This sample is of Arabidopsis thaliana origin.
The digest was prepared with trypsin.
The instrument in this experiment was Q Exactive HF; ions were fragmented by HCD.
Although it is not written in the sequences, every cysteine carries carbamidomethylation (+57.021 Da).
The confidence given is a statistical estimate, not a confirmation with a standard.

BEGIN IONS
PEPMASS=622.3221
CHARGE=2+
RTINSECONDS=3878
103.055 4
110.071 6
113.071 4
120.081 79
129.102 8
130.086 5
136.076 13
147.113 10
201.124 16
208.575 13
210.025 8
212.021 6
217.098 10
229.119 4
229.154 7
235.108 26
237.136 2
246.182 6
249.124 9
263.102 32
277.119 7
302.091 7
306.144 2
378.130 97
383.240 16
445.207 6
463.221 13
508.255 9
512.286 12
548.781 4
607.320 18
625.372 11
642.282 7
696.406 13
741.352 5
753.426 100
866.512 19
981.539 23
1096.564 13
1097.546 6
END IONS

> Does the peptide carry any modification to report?
No reportable modification.

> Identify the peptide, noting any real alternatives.
FDDIGALEHVK (confidence 0.99)

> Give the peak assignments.
110.071,imm. H
120.081,imm. F
129.102,y1-H2O
130.086,y1-NH3
147.113,y1
201.124,internal DI-CO
229.119,internal DI
229.154,y2-NH3
235.108,a2
237.136,internal HV
246.182,y2
263.102,b2
378.130,b3
383.240,y3
512.286,y4
548.781,y10++
625.372,y5
696.406,y6
753.426,y7
866.512,y8
981.539,y9
1096.564,y10

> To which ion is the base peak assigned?
The peak at m/z 753.426 is the ion y7, which here means the last 7 residues (GALEHVK), charge 1+.

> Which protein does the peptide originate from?
P-loop containing nucleoside triphosphate hydrolases superfamily protein (At3g19740, F4JCC9), residues 703 to 713 (other genes whose proteins hold it: 4).

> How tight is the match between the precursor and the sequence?
Referenced to the computed m/z of 622.3195, the error is +4.2 ppm.

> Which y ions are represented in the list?
y1, y2, y3, y4, y5, y6, y7, y8, y9 and y10.